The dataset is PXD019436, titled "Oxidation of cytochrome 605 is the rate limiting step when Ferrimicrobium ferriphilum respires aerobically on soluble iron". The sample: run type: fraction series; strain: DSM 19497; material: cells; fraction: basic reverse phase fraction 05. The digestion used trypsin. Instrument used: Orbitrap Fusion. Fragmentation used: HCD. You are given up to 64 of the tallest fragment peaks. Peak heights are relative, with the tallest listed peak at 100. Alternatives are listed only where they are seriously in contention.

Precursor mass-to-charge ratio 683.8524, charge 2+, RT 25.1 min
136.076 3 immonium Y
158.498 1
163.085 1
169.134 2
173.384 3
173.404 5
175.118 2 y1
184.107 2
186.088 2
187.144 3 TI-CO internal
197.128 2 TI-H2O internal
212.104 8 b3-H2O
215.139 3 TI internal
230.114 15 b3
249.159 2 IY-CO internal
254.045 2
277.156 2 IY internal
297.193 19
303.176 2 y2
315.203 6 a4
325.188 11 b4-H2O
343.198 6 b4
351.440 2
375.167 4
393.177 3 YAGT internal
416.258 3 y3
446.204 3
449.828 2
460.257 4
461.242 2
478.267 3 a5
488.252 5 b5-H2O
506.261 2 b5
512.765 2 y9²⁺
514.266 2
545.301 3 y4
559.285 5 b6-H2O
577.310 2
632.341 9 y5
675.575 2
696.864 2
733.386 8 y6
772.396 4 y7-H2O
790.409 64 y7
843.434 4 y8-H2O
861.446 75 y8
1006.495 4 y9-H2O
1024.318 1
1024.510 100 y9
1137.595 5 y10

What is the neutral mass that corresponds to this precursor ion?
The calculation (m/z − 1.00728) × 2 returns 1365.690 Da.

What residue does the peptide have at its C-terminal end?
R, arginine.

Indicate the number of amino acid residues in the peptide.
Residues: 13.

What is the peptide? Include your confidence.
AGTIYAGTSEIQR
Match confidence: very high

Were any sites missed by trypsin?
The peptide contains none.

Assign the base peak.
m/z 1024.510 is identified as y9, representing the last 9 residues (YAGTSEIQR), charge 1+.

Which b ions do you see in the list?
b3, b4 and b5.

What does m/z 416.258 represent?
The m/z 416.258 peak is y3, meaning the last 3 residues (IQR), charge 1+.